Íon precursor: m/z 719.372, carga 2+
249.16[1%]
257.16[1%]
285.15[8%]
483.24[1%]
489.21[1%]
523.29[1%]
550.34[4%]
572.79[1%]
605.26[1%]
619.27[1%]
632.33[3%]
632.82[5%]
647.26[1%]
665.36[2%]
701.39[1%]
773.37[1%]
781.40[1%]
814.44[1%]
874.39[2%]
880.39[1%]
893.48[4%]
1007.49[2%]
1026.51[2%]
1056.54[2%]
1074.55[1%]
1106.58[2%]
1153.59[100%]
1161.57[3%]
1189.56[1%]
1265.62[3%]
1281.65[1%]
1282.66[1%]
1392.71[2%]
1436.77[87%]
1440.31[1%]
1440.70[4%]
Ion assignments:
- 550.34: y4+
- 665.36: y5+
- 893.48: y7+
- 1056.54: y8+
- 1153.59: y9+
- 1281.65: y10+
- 285.15: b2+
- 773.37: b6+
- 632.33: y10-H2O++
- 632.82: y10-NH3++
- 257.16: a2+
- 1282.66: y10+ isotope
Assignment: (+57.02)-VQPYLDDFQKK, probability 0.90
Molecular formula: C66H100N16O20 | Calculated monoisotopic mass: 1436.7300 Da | Matched intensity: 52% | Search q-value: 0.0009 | Protein: Apolipoprotein A-I (APOA1, P02647) | Organism: Homo sapiens | Precursor neutral mass: 1436.729 Da | Residues whose order the peaks leave open: L5-D6, F8-K11

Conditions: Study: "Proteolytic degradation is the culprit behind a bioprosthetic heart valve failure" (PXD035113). The sample was taken from Homo sapiens. Protease: trypsin. The instrument used was maXis.